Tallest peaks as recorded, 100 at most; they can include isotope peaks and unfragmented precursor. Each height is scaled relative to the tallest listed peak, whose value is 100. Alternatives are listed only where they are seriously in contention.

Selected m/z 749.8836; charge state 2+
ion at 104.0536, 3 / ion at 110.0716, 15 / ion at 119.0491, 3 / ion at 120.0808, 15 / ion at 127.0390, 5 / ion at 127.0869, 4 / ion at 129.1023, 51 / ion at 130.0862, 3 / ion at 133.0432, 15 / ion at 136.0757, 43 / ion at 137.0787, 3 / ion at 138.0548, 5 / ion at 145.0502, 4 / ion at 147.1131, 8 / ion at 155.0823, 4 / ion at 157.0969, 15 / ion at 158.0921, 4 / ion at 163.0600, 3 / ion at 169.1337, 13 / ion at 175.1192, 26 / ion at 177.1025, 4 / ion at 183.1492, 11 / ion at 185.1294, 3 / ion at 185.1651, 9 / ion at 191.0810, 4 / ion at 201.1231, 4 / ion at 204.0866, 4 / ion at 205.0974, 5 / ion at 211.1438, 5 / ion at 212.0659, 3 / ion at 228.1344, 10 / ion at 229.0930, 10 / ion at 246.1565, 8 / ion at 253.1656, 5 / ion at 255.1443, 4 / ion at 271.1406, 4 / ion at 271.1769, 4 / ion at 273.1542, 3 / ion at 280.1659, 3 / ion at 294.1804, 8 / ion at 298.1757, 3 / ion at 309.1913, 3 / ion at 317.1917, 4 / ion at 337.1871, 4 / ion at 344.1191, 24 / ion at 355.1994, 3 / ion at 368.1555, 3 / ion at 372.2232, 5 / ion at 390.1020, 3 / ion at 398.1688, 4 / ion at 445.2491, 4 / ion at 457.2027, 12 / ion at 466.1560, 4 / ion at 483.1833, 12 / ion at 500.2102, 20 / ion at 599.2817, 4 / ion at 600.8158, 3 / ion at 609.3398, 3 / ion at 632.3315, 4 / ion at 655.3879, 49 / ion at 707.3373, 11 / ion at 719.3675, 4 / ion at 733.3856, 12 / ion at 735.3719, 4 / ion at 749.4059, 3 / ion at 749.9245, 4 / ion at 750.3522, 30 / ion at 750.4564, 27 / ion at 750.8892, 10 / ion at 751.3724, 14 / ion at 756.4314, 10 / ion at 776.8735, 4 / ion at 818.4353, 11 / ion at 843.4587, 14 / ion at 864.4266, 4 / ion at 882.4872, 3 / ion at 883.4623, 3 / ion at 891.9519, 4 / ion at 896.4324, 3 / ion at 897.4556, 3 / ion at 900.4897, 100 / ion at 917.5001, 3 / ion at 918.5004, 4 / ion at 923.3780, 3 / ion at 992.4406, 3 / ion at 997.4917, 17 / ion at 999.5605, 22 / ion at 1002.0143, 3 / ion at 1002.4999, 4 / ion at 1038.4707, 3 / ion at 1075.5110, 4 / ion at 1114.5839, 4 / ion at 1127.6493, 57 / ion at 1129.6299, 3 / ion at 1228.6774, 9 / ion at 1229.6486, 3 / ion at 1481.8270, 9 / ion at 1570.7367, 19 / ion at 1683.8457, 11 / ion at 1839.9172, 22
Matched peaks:
mz,ion
175.1192,y1
246.1565,y2
317.1917,y3
445.2491,y4
655.3879,y6
756.4314,y7
843.4587,y8
900.4897,y9
999.5605,y10
1114.5839,y11
157.0969,b1
271.1406,b2
500.2102,b4
599.2817,b5
158.0921,y1-NH3
882.4872,y9-H2O
883.4623,y9-NH3
368.1555,b3-NH3
483.1833,b4-NH3
129.1023,a1
344.1191,int NND
Matches:
* (+43.01)-LNNDVGSTPIQAAR, probability 0.90
PTMs: carbamylation on the N-terminus | Calculated monoisotopic mass: 1497.7536 Da | Precursor mass error: -0.6 ppm | Cleavages seen: 12 of 13 | Protein: Phosphate carrier protein, mitochondrial (NEMVEDRAFT_v1g194342, A7SWV8) | Protein positions: 281-294 | Taxon: Nematostella vectensis | Stretches of unproven order: P9-I10

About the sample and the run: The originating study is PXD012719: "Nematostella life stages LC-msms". Taxonomy: Nematostella vectensis. For digestion, trypsin was used. Data were collected on Q Exactive. Peaks come from MaxQuant's processed lists, in which most multiply charged fragments are given as 1+.